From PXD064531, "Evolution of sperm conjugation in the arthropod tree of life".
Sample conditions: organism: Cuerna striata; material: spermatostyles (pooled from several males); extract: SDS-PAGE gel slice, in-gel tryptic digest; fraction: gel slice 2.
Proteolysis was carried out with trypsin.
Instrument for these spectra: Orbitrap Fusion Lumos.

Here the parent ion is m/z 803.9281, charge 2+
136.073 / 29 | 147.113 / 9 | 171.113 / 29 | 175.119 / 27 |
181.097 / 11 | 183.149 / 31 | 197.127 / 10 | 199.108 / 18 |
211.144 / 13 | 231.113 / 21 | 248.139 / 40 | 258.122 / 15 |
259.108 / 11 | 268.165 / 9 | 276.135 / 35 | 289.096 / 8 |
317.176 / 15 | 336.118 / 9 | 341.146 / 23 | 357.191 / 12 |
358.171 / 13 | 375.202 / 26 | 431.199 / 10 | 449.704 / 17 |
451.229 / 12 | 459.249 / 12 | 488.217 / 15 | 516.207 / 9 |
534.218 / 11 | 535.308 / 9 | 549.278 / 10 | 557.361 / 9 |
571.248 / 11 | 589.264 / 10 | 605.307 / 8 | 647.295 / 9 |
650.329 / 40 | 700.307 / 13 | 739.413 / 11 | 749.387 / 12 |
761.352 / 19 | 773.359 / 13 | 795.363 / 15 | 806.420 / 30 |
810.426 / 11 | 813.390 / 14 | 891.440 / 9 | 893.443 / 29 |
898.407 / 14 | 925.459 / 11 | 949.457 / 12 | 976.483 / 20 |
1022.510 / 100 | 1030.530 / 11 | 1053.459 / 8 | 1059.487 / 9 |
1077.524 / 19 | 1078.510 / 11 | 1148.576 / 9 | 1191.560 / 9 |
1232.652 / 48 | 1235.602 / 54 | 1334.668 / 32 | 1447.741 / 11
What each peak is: 147.113 = y1 +K, 535.308 = y5, 810.426 = y7 +QF, 925.459 = y8 +D, 1022.510 = y9 +P, 1232.652 = y11 +PI, 276.135 = b2 +QF, 375.202 = b3 +V, 258.122 = b2-H2O, 259.108 = b2-NH3, 357.191 = b3-H2O, 358.171 = b3-NH3, 248.139 = a2, 341.146 = int. PDQ, 488.217 = int. PDQF, 589.264 = int. PDQFT
Possible peptides:
  QFVPIPDQFTLSSK 99%
Mods: none
Explained intensity: 33%
Bonds covered: 7 of 13
Protein: Ig-like domain-containing protein (g.32314, A0A1B6GGP6)
Location: 109-122
Observed mass: 1605.842 Da
Residues the ladder does not order: Q1-F2, P4-I5, Q8-F9, T10-S13